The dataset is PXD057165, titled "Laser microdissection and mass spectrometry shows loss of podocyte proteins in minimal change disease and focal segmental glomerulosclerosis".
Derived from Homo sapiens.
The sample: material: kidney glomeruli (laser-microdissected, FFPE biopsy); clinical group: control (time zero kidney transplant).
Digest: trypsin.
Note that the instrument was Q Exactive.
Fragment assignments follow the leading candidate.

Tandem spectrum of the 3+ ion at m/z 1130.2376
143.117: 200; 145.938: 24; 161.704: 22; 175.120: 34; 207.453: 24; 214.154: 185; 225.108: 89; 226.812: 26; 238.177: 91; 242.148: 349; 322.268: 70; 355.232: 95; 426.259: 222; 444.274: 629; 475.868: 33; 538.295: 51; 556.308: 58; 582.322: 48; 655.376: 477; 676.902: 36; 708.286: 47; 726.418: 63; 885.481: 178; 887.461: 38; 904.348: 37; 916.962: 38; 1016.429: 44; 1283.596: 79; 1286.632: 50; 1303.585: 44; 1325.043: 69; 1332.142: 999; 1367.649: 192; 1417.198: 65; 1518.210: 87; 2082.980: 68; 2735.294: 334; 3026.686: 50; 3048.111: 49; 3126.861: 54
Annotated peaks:
ion	m/z
a1	143.12
y1	175.12
a2	214.15
b2	242.15
b3	355.23
b5-H2O	538.30
b5	556.31
internal PLTGNV	582.32
b6	655.38
b7	726.42
y7	885.48
y11	1286.63
y24^2	1332.14
y25^2	1367.65
y26^2	1417.20
Call: (cam)-LALSNVAPLTGNVYSGFGFHSAQDSALLYYR
Probability: 0.40
Runners-up: another sequence or form 0.60
Observed mass: 3387.691 Da